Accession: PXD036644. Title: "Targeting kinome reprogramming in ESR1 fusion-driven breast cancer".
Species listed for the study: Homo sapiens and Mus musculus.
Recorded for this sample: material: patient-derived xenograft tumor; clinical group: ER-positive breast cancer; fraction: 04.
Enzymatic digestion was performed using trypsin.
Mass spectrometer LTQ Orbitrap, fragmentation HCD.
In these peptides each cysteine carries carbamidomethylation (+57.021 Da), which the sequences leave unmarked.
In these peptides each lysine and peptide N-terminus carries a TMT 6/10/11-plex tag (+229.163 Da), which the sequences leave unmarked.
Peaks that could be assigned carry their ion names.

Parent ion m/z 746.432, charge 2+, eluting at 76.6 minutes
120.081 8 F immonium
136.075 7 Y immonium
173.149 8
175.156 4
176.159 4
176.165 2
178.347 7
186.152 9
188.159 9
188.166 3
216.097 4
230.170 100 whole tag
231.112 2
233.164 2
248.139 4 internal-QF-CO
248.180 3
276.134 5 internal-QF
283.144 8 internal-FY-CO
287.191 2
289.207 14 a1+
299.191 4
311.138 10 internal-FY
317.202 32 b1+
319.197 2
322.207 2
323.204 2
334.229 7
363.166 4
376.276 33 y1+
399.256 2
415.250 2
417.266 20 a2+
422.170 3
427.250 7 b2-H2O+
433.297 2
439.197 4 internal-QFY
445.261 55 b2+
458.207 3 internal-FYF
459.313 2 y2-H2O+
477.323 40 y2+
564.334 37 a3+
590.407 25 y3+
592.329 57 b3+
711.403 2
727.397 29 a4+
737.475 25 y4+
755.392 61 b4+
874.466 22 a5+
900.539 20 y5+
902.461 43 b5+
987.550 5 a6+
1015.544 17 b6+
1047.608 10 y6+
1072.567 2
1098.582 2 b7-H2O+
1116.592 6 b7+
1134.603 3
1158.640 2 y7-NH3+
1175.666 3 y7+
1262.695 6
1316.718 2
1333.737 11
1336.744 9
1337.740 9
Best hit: SQFYFLTK
ID confidence: 99%
Competing matches: -
Mods: only the fixed ones | Formula: C67[13C]8H112N12[15N]2O17 | Monoisotopic mass: 1490.8539 Da | Matched intensity: 84% | Cleavages seen: 7 of 7 | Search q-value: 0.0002 | Measured neutral mass: 1490.849 Da | Order taken from the database: none